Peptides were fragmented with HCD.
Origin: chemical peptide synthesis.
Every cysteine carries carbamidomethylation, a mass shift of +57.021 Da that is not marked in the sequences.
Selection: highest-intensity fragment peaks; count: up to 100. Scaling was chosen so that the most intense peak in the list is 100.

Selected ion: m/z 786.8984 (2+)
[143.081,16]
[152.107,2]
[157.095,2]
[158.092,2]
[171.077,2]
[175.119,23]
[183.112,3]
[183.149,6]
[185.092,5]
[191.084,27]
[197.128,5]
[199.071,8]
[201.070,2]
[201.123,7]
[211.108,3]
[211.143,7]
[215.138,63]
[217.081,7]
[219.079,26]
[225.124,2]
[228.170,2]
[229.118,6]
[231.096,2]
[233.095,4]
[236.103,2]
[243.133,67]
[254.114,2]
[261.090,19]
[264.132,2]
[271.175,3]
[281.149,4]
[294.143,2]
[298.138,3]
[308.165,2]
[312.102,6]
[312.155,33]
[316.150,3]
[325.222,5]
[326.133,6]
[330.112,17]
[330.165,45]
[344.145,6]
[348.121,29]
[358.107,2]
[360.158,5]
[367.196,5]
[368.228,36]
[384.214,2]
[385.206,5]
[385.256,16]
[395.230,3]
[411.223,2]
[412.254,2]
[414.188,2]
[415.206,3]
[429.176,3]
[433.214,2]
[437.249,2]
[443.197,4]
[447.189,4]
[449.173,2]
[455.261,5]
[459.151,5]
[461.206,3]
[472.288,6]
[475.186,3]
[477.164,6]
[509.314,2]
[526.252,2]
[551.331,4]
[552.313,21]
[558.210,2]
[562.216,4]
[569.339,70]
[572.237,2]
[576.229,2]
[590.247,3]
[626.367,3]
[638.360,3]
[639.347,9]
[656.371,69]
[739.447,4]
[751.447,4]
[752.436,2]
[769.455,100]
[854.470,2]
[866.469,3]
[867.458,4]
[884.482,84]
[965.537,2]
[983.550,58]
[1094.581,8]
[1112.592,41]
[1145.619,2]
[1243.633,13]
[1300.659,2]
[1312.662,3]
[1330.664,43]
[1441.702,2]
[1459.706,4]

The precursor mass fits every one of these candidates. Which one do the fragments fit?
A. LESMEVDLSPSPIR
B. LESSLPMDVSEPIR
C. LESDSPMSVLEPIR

A fits best. Match counts for b and y ions: 16 for A, 7 for B and 7 for C.

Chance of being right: 99%
Matched peaks:
- 157.095: internal-SP-CO
- 158.092: y1-NH3
- 175.119: y1
- 183.112: internal-LS-H2O
- 183.149: internal-PI-CO
- 185.092: internal-SP
- 191.084: internal-SM-CO
- 199.071: internal-ES-H2O
- 201.070: internal-SM-H2O
- 201.123: internal-LS
- 211.108: internal-EV-H2O
- 211.143: internal-PI
- 215.138: a2
- 217.081: internal-ES
- 219.079: internal-SM
- 225.124: b2-H2O
- 229.118: internal-EV
- 233.095: internal-ME-CO
- 243.133: b2
- 261.090: internal-ME
- 271.175: y2-NH3
- 298.138: internal-DLS-H2O
- 312.155: b3-H2O
- 316.150: internal-DLS
- 326.133: internal-EVD-H2O
- 330.112: internal-ESM-H2O
- 330.165: b3
- 344.145: internal-EVD
- 348.121: internal-ESM
- 360.158: internal-MEV
- 368.228: y3-NH3
- 385.206: internal-LSPS
- 385.256: y3
- 395.230: internal-PSPI
- 443.197: b4-H2O
- 447.189: internal-SMEV
- 455.261: y4-NH3
- 461.206: b4
- 472.288: y4
- 475.186: internal-MEVD
- 477.164: internal-ESME
- 551.331: y5-H2O
- 552.313: y5-NH3
- 569.339: y5
- 572.237: b5-H2O
- 590.247: b5
- 638.360: y6-H2O
- 639.347: y6-NH3
- 656.371: y6
- 751.447: y7-H2O
- 769.455: y7
- 866.469: y8-H2O
- 867.458: y8-NH3
- 884.482: y8
- 965.537: y9-H2O
- 983.550: y9
- 1094.581: y10-H2O
- 1112.592: y10
- 1243.633: y11
- 1312.662: y12-H2O
- 1330.664: y12
- 1441.702: y13-H2O
- 1459.706: y13